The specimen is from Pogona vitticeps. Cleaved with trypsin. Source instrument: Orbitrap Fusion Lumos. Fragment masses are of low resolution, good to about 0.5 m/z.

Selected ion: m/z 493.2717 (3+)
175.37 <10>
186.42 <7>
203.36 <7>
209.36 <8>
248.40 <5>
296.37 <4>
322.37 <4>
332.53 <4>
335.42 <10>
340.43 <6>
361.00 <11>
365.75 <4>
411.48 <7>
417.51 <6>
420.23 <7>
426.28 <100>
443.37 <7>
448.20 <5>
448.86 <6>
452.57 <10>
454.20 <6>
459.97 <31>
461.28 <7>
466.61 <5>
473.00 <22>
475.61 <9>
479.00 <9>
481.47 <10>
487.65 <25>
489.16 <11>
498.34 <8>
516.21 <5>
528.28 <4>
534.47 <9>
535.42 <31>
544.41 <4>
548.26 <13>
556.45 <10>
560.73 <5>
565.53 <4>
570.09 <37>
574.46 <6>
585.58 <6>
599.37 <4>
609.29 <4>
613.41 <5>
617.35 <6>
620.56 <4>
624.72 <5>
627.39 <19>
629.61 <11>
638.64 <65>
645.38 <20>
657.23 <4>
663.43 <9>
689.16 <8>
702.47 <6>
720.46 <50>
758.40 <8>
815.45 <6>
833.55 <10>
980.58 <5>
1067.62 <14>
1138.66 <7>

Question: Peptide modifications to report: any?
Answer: No, there is none to report.

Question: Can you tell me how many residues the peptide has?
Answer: 14 residues.

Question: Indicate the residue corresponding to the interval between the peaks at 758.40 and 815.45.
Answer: The residue mass of glycine (G) is 57.02, which matches the gap of 57.05.

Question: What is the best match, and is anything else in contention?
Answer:
1) TTHASFIGKSISTK (very high, 99%)

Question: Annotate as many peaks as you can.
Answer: 335.42 is y3+, 535.42 is y5+, 663.43 is y6+, 720.46 is y7+, 361.00 is y7++, 833.55 is y8+, 417.51 is y8++, 980.58 is y9+, 1067.62 is y10+, 534.47 is y10++, 1138.66 is y11+, 570.09 is y11++, 638.64 is y12++, 426.28 is y12+++, 689.16 is y13++, 459.97 is y13+++, 498.34 is b5+, 645.38 is b6+, 758.40 is b7+, 815.45 is b8+, 702.47 is y7-H2O+, 629.61 is y12-H2O++, 627.39 is b6-H2O+, 617.35 is a6+, 487.65 is prec-H2O+++